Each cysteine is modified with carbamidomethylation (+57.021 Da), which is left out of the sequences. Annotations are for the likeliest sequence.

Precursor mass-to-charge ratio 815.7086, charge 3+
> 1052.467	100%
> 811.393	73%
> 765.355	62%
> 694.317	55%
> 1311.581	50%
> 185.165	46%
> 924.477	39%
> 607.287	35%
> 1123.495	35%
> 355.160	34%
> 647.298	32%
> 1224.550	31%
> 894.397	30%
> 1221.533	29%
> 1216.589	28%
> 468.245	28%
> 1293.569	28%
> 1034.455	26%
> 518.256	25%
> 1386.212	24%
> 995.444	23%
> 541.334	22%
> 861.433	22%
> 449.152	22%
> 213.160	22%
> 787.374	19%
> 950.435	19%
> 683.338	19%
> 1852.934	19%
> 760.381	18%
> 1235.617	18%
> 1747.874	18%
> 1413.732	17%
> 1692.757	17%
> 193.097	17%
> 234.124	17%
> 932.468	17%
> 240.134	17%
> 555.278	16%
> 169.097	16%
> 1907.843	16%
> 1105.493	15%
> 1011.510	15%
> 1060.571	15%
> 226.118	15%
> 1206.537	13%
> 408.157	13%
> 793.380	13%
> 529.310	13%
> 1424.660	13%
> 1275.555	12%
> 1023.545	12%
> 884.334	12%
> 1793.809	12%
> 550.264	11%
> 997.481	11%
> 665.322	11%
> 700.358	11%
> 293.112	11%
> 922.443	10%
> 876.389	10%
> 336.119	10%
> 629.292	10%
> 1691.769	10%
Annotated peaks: 518.26 y5, 647.30 y6, 760.38 y7, 861.43 y8, 932.47 y9, 336.12 b3, 1221.53 b11, 629.29 y6-H2O, 193.10 a2
Best hit: GYDYGPHFQGVYEATLEGEQGK 0.90
Chemical formula: C110H153N27O37 | Precursor error: +4.9 ppm | Matched intensity: 12% | Cleavages seen: 7 of 21 | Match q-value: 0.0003 | Species: Rattus norvegicus | Precursor neutral mass: 2444.104 Da | Order not shown by the fragments: G1-D3, Y4-V11, Y12-E13, G18-K22

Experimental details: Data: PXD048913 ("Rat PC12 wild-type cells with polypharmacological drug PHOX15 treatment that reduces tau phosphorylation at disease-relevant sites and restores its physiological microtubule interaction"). The sample analysed here came from Rattus norvegicus. Proteolysis was carried out with trypsin. The experiment used Q Exactive as its mass spectrometer.